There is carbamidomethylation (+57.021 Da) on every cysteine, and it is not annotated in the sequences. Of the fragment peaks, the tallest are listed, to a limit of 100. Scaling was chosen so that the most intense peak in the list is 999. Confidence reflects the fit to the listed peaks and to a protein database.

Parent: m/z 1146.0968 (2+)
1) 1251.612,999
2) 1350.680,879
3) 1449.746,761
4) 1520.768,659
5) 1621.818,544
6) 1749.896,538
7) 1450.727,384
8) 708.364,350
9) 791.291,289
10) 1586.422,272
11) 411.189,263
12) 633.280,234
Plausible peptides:
- ELADLGATAVVTEAELLSGEFR | 90%
Chemical formula: C100H163N25O36
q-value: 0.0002
Observed mass: 2290.179 Da
Order not fixed by the main ion series: E1-L5, G6-A7, T12-L16, L17-R22
Annotation: 708.364 = y(6), 1251.612 = y(11), 1350.680 = y(12), 1449.746 = y(13), 1520.768 = y(14), 1621.818 = y(15), 1749.896 = y(17), 411.189 = b(4)-H2O

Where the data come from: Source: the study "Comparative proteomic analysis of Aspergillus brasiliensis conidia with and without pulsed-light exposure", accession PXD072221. The sample derives from Aspergillus brasiliensis CBS 101740. Experimental condition: strain: CBS 101740; material: conidia; treatment: pulsed light; dose: 1.24 J/cm2. The digestion used trypsin. Tandem mass spectra were obtained on Q Exactive HF.